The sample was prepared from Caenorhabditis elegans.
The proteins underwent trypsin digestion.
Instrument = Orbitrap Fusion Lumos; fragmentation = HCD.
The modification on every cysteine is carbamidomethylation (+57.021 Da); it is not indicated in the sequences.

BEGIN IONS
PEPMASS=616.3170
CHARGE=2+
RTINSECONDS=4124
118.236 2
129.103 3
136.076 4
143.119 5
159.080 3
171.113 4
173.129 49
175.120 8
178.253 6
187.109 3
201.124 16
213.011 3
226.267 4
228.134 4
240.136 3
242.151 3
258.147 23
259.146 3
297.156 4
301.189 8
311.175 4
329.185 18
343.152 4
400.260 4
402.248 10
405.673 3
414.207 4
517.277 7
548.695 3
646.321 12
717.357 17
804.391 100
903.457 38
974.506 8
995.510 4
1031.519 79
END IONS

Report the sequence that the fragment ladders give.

The precursor at m/z 616.3170, charge 2+, has a neutral mass of 1230.619 Da.

Beginning at water plus a proton (19.018), read the y ions from the C-terminus:
y1 175.120: +156.102 = R
y3 402.248: +227.128 = a gap that could be A + R, or L/I + N, or Q + V
y4 517.277: +115.029 = D
y5 646.321: +129.044 = E
y6 717.357: +71.036 = A
y7 804.391: +87.034 = S
y8 903.457: +99.066 = V
y9 974.506: +71.049 = A
y10 1031.519: +57.013 = G
Subtracting the last y ion from MH+: 200.11 = a gap that could be L/I + S, or T + V

For the b series, read from the N-terminus and start from a proton (1.007):
b2 201.124: +200.117 = a gap that could be L/I + S, or T + V
b3 258.147: +57.023 = G
b4 329.185: +71.038 = A

Combined: (200.117 Da)GAVSAED(227.128 Da)R. These steps give only the mass of each gap.

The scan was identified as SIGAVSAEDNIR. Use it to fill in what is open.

200.117: SI, 200.116 by calculation
227.128: NI, 227.127 by calculation
Peptide mass: 1230.620 Da (calculated).

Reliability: almost certain
Peak annotations: 143.12 int(IG-CO) | 171.11 int(IG) | 173.13 a2+ | 175.12 y1+ | 187.11 int(VS) | 201.12 b2+ | 228.13 int(NI) | 240.14 b3-H2O+ | 242.15 int(IGA) | 258.15 b3+ | 301.19 a4+ | 311.18 b4-H2O+ | 329.19 b4+ | 402.25 y3+ | 517.28 y4+ | 646.32 y5+ | 717.36 y6+ | 804.39 y7+ | 903.46 y8+ | 974.51 y9+ | 1031.52 y10+